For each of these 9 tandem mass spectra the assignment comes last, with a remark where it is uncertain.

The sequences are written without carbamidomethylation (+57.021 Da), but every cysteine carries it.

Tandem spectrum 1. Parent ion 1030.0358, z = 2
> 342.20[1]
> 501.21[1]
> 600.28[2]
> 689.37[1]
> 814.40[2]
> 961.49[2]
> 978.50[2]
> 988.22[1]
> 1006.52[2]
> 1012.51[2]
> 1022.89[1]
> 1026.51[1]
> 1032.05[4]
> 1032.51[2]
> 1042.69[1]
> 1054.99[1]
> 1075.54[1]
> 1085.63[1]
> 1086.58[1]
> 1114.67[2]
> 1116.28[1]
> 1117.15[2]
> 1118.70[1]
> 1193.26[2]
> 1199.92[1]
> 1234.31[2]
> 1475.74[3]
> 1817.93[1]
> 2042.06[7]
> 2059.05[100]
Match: EIIIDSTNVIFHCAATVR
Chance of being right: 0.60
Alternative assignments: other, 0.40
Measured neutral mass: 2058.057 Da
Fragment assignments: [(814.40, "y7"), (961.49, "y8"), (1475.74, "y13"), (2059.05, "precursor")]

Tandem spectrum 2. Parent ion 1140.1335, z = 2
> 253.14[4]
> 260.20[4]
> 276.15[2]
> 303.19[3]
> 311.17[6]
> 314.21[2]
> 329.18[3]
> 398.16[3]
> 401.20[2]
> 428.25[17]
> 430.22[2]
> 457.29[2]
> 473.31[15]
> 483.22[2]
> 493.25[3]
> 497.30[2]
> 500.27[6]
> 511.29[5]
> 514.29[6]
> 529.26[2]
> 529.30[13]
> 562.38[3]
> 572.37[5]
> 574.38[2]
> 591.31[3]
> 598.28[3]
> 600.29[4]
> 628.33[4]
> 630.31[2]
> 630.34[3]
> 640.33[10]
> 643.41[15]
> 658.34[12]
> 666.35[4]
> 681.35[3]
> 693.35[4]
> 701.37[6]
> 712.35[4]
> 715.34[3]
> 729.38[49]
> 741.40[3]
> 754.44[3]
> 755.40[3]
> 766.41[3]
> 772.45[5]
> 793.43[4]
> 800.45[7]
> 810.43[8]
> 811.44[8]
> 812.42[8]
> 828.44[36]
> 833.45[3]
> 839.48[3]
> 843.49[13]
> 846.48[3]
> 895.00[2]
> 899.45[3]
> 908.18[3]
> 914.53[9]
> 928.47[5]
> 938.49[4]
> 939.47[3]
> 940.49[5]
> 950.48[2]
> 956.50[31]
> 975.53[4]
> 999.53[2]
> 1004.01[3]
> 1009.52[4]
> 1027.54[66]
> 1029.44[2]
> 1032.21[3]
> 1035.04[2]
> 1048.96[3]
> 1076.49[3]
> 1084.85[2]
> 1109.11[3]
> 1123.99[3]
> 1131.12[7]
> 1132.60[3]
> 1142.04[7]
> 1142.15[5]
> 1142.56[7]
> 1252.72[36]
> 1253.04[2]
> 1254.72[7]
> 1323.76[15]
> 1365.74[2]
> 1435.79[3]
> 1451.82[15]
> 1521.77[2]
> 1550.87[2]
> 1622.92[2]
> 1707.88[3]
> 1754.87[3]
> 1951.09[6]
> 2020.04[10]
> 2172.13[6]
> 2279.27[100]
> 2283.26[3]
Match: NTLVTEAVQAPQLAAEAVNVIK
Chance of being right: 0.99
Molecular formula: C100H171N27O33
Explained intensity: 58%
Measured neutral mass: 2278.252 Da
Fragment assignments: [(260.20, "y2"), (311.17, "b3-18"), (314.21, "int TLV"), (329.18, "b3"), (401.20, "int VTEA"), (428.25, "b4"), (473.31, "y4"), (511.29, "b5-18"), (529.30, "b5"), (572.37, "y5"), (630.34, "a6"), (640.33, "b6-18"), (643.41, "y6"), (658.34, "b6"), (712.35, "b7-17"), (729.38, "b7"), (754.44, "y7-18"), (772.45, "y7"), (800.45, "a8"), (810.43, "b8-18"), (828.44, "b8"), (843.49, "y8"), (914.53, "y9"), (938.49, "b9-18"), (939.47, "b9-17"), (956.50, "b9"), (1009.52, "b10-18"), (1027.54, "b10"), (1131.12, "precursor-18(2+)"), (1252.72, "y12"), (1323.76, "y13"), (1365.74, "b13"), (1451.82, "y14"), (1550.87, "y15"), (1707.88, "b17"), (1951.09, "y19"), (2020.04, "b20")]

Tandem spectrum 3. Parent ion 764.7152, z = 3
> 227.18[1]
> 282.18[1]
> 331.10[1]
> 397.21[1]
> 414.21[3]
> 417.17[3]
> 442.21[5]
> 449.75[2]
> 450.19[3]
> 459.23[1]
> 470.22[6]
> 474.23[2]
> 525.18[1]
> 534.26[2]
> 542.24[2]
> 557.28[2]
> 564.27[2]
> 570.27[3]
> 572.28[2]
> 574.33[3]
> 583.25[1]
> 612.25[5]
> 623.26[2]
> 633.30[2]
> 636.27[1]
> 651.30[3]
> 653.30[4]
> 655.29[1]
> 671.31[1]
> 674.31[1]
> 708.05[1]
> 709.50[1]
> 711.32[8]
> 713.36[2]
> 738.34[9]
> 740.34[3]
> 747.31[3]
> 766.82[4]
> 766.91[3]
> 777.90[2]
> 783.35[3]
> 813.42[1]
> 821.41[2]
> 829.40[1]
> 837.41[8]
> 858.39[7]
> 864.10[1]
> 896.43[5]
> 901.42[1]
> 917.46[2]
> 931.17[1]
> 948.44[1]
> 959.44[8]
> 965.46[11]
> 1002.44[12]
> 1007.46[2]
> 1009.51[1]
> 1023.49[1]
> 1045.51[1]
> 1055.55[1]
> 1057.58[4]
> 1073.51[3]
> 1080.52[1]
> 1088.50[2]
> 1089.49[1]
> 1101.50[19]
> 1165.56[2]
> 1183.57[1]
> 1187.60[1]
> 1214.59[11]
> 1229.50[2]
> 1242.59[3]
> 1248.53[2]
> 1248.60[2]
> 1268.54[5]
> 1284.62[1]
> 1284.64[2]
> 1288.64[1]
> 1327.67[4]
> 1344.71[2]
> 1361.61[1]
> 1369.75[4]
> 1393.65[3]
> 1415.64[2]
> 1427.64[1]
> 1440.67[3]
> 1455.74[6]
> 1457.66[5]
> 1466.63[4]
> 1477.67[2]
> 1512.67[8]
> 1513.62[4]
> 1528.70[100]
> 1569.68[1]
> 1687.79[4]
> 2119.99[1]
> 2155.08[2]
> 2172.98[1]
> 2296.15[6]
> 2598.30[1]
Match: NEEHHNALGVILQVSSNSTSR
Chance of being right: 0.90
Molecular formula: C94H154N32O35
Explained intensity: 24%
Measured neutral mass: 2291.124 Da
Fragment assignments: [(474.23, "y9-18(2+)"), (564.27, "y5"), (633.30, "y6-18"), (651.30, "y6"), (738.34, "y7"), (777.90, "b14(2+)"), (821.41, "b15(2+)"), (837.41, "y8"), (948.44, "y9-17"), (965.46, "y9"), (1002.44, "b9"), (1073.51, "a10"), (1101.50, "b10"), (1214.59, "b11"), (1327.67, "b12"), (1455.74, "b13")]

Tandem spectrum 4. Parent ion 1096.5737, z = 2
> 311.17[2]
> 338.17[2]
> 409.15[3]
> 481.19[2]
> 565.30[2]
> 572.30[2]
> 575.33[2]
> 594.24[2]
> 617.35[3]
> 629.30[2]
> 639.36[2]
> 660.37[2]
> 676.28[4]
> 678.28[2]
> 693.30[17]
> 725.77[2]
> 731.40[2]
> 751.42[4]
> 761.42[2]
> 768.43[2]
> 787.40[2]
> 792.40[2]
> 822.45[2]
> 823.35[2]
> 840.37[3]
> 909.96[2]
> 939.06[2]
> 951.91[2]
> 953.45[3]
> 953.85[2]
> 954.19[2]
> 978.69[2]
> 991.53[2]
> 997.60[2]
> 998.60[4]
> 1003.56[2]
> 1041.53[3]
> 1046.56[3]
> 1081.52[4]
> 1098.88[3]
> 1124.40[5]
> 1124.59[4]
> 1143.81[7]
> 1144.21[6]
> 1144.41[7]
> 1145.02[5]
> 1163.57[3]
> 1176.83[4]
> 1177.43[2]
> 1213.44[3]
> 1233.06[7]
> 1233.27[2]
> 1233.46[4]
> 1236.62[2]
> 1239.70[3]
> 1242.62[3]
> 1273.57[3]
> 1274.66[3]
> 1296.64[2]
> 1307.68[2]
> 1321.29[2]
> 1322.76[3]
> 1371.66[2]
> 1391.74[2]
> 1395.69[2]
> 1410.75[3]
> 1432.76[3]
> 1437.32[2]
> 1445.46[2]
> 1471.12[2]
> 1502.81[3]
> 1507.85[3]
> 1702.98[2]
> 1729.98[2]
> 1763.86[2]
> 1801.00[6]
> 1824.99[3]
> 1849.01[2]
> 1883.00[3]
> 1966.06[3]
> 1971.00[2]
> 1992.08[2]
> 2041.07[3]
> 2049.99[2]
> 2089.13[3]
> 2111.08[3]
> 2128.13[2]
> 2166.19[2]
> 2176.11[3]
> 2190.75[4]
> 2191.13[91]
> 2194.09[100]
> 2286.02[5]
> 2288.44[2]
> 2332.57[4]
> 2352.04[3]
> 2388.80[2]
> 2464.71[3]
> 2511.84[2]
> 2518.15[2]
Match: M[Oxidation]NFANVFIGANPLAVDLLEK
Chance of being right: 0.90
Molecular formula: C100H158N24O29S
Explained intensity: 10%
Measured neutral mass: 2191.133 Da
Fragment assignments: [(409.15, "b3"), (594.24, "b5"), (617.35, "y5"), (629.30, "b6-64"), (676.28, "b6-17"), (693.30, "b6"), (823.35, "b7-17"), (840.37, "b7"), (953.45, "b8"), (997.60, "y9"), (1081.52, "b10"), (1239.70, "y12")]

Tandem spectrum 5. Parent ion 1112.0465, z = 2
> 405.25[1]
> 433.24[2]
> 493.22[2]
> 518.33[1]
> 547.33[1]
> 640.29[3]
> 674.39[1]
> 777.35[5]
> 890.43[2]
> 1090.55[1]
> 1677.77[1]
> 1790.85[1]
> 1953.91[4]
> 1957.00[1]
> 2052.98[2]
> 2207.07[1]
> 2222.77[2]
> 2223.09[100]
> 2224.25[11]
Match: GLVYIQQTDDSLIHFCWK
Chance of being right: 0.99
Molecular formula: C102H151N25O29S
Explained intensity: 87%
Measured neutral mass: 2222.078 Da
Fragment assignments: [(405.25, "a4"), (433.24, "b4"), (493.22, "y3"), (640.29, "y4"), (674.39, "b6"), (777.35, "y5"), (890.43, "y6"), (1090.55, "y8"), (1677.77, "y13"), (1790.85, "y14"), (1953.91, "y15"), (2052.98, "y16"), (2223.09, "precursor")]

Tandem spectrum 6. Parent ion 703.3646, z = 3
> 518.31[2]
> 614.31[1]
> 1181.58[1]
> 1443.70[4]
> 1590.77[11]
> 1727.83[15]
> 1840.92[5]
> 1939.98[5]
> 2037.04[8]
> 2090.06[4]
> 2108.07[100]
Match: APVLHFYVRPSGHEGAASGR
Chance of being right: 0.90
Molecular formula: C94H142N30O26
Explained intensity: 97%
Measured neutral mass: 2107.072 Da
Fragment assignments: [(518.31, "b5"), (614.31, "y17(3+)"), (1181.58, "y12"), (1443.70, "y14"), (1590.77, "y15"), (1727.83, "y16"), (1840.92, "y17"), (1939.98, "y18"), (2037.04, "y19"), (2108.07, "precursor")]

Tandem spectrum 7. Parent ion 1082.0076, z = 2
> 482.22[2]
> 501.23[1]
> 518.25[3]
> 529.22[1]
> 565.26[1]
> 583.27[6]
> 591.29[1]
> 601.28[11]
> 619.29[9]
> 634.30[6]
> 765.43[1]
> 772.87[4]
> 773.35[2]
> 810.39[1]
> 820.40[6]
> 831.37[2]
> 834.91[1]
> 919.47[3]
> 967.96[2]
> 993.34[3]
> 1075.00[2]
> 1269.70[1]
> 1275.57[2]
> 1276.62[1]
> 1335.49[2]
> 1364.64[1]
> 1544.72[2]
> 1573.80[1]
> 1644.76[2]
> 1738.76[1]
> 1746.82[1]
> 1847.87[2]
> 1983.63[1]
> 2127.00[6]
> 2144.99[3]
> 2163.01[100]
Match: VESTTTPDGPCVVSVQETEK
Chance of being right: 0.90
Molecular formula: C89H147N23O37S
Explained intensity: 78%
Measured neutral mass: 2162.001 Da
Fragment assignments: [(518.25, "b5"), (591.29, "a6"), (601.28, "b6-18"), (619.29, "b6"), (634.30, "y5"), (772.87, "y14(2+)"), (820.40, "y7"), (831.37, "b8"), (919.47, "y8"), (967.96, "y18(2+)"), (1544.72, "y14"), (1746.82, "y16"), (1847.87, "y17"), (2163.01, "precursor")]

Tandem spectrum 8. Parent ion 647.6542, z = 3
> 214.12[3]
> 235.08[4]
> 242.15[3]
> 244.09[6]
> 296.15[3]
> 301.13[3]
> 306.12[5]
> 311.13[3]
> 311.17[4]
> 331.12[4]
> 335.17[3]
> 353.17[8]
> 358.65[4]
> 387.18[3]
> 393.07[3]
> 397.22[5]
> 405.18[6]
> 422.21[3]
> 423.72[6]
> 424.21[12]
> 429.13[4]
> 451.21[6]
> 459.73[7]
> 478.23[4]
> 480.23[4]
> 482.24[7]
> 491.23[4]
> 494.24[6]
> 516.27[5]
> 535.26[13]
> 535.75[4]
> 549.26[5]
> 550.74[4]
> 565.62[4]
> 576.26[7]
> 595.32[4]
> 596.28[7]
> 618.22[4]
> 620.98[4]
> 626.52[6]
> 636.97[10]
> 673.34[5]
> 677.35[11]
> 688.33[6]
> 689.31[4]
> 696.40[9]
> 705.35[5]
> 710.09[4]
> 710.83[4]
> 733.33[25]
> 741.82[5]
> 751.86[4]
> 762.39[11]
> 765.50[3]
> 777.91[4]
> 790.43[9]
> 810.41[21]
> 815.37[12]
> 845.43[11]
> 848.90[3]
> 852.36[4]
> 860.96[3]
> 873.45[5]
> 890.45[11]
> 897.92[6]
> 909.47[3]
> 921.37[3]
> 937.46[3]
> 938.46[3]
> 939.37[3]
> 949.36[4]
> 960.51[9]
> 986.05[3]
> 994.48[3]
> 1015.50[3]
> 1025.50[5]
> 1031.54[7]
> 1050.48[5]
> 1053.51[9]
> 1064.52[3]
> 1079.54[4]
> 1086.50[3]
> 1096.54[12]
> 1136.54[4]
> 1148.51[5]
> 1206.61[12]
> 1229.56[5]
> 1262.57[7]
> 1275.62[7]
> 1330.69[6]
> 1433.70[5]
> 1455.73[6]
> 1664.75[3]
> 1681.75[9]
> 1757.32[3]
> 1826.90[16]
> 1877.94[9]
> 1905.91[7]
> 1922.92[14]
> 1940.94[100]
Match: NHAVSSHIASM[Oxidation]LSSQDLK
Chance of being right: 0.99
Molecular formula: C80H133N25O29S
Explained intensity: 39%
Measured neutral mass: 1939.941 Da
Fragment assignments: [(235.08, "b2-17"), (306.12, "b3-17"), (331.12, "int SQD"), (358.65, "b7-17(2+)"), (405.18, "b4-17"), (422.21, "b4"), (423.72, "b8(2+)"), (491.23, "b5-18"), (494.24, "b10-17(2+)"), (576.26, "b11(2+)"), (596.28, "b6"), (673.34, "y12(2+)"), (677.35, "y6"), (710.83, "b14-18(2+)"), (733.33, "b7"), (751.86, "y14-17(2+)"), (790.43, "y7"), (845.43, "y16(2+)"), (897.92, "b17(2+)"), (937.46, "y8"), (938.46, "y8 iso1"), (1455.73, "y14-64"), (1664.75, "b16-17"), (1681.75, "b16"), (1826.90, "y17"), (1940.94, "precursor")]

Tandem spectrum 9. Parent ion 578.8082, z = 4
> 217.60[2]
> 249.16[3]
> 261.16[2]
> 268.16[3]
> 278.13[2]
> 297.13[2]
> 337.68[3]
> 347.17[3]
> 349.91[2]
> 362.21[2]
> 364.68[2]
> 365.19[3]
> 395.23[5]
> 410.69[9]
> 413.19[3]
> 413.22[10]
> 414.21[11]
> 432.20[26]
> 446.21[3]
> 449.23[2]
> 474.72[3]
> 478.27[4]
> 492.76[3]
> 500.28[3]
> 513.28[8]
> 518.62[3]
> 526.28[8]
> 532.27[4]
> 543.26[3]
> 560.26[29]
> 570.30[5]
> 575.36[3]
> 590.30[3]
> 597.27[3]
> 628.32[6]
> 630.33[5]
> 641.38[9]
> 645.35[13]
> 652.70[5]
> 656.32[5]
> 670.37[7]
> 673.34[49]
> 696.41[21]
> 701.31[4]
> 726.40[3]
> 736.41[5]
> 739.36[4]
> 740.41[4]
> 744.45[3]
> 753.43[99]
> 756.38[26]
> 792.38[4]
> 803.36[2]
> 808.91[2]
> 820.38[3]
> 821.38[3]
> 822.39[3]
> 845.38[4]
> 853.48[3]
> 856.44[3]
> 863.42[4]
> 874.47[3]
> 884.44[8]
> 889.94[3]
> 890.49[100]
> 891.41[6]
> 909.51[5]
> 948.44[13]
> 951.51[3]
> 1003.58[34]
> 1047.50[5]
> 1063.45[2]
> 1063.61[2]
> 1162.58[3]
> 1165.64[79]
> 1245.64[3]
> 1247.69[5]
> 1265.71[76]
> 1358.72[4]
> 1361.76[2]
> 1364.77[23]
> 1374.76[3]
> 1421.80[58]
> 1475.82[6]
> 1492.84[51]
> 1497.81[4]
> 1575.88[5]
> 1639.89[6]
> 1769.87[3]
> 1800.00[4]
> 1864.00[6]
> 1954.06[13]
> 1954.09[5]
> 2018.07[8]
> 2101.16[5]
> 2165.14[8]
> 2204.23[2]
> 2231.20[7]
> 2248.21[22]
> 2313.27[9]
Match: FFHQLM[Oxidation]AGVVYLHGIGITHR
Chance of being right: 0.99
Molecular formula: C108H162N30O25S
Explained intensity: 71%
Measured neutral mass: 2311.204 Da
Fragment assignments: [(362.21, "int VVY"), (410.69, "b6(2+)"), (413.19, "int FHQ"), (413.22, "y3"), (414.21, "int YLH"), (432.20, "b3"), (446.21, "b7(2+)"), (474.72, "b8(2+)"), (513.28, "int VYLH"), (526.28, "int FHQL"), (560.26, "b4"), (645.35, "a5"), (656.32, "b5-17"), (673.34, "b5"), (696.41, "y6"), (736.41, "y7-17"), (753.43, "y7"), (756.38, "b6-64"), (792.38, "a6"), (808.91, "b14(2+)"), (820.38, "b6"), (856.44, "b15-18(2+)"), (863.42, "a7"), (884.44, "b8-64"), (890.49, "y8"), (891.41, "b7"), (948.44, "b8"), (1003.58, "y9"), (1047.50, "b9"), (1245.64, "b11-64"), (1247.69, "y11-18"), (1265.71, "y11"), (1358.72, "b12-64"), (1364.77, "y12"), (1421.80, "y13"), (1475.82, "y14-17"), (1492.84, "y14"), (1575.88, "y15-64"), (1769.87, "b16-17"), (1954.06, "y18-64"), (2018.07, "y18"), (2165.14, "y19")]

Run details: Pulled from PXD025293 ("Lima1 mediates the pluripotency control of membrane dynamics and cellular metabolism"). Taxonomy: Mus musculus. Enzyme used for proteolysis: trypsin. The data come from timsTOF Pro. Fragment peaks have been charge-reduced to 1+ wherever their charge could be determined.